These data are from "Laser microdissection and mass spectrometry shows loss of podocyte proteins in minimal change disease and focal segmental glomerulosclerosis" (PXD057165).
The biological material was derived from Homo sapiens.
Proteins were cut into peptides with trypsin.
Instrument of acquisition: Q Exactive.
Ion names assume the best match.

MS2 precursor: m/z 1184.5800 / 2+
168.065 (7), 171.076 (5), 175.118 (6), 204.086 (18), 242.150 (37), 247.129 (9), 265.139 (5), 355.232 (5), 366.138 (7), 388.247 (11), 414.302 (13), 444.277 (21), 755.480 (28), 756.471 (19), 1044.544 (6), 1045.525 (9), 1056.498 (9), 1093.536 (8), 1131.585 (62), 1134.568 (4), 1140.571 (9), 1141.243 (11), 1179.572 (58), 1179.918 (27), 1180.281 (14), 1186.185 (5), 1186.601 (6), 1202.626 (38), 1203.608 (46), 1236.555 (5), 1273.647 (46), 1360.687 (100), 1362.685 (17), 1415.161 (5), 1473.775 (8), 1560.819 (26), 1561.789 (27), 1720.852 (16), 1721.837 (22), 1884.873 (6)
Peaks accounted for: -
What it could be: no confident match
Observed mass: 2367.145 Da